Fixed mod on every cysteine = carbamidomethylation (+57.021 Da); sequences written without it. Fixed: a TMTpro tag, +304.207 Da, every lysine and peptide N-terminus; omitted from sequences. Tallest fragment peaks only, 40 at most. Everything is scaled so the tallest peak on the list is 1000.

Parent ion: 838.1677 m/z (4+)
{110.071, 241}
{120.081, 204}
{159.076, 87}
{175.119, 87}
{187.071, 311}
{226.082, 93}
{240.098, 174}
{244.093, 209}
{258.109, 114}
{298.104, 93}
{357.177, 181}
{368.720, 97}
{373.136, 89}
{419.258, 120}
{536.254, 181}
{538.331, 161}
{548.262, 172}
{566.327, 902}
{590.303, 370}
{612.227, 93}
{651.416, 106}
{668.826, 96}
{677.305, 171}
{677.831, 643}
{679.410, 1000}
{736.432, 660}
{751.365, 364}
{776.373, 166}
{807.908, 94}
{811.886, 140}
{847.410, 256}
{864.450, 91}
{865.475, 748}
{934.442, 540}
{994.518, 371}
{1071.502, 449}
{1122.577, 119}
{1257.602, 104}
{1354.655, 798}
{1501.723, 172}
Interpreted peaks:
175.119 y1 +R
548.262 y5
677.305 y6 +E
776.373 y7 +V
847.410 y8 +A
934.442 y9 +S
1071.502 y10 +H
536.254 y10++
1257.602 y12 +SV
1354.655 y13 +P
677.831 y13++
1501.723 y14 +F
751.365 y14++
807.908 y15++ +L
864.450 y16++ +L
419.258 b2 +GG
566.327 b3 +F
679.410 b4 +L
736.432 b5 +G
865.475 b6 +E
994.518 b7 +E
1122.577 b8 +Q
668.826 y13-H2O++
538.331 a3
651.416 a4
159.076 int(SA)
187.071 int(GE)
226.082 int(EN-H2O)
240.098 int(EQ-H2O)
244.093 int(EN)
258.109 int(EQ)
357.177 int(NEL)
373.136 int(ENE)
110.071 imm(H)
120.081 imm(F)
Likeliest peptide: GGFLGEEQGAENELLFPSVHSAVEAACAR
Confidence: 0.99
Other contenders: none in contention
Modified residues: only the fixed ones; Chemical formula: C139[13C]7H226N38[15N]2O48S; Calculated mass: 3348.6369 Da; Precursor error: +1.4 ppm; Bond coverage: 19 of 28; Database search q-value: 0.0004; Source protein: Sulfate anion transporter 1 (Slc26a1, P58735); Organism: Mus musculus; Observed mass: 3348.642 Da; Order not shown by the fragments: G1-G2, G9-E13, S18-V19, A25-A28

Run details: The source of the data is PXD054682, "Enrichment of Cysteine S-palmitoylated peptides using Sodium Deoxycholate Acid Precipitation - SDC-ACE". The study covers Acyrthosiphon pisum and Mus musculus. Sample conditions: material: tissue membrane protein fraction (pooled TMT mix of six tissues); tmt channels: kidney, heart, brain, liver, brown adipose tissue, white adipose tissue (2 replicates each), tissue mixture; extract: SDC-ACE enriched de-palmitoylated peptides; method: TMTpro labelling, high pH RP fractionation, Orbitrap Exploris 480, HCD; fraction: high pH fraction 04. Protein cleavage by trypsin. MS/MS fragmentation: HCD.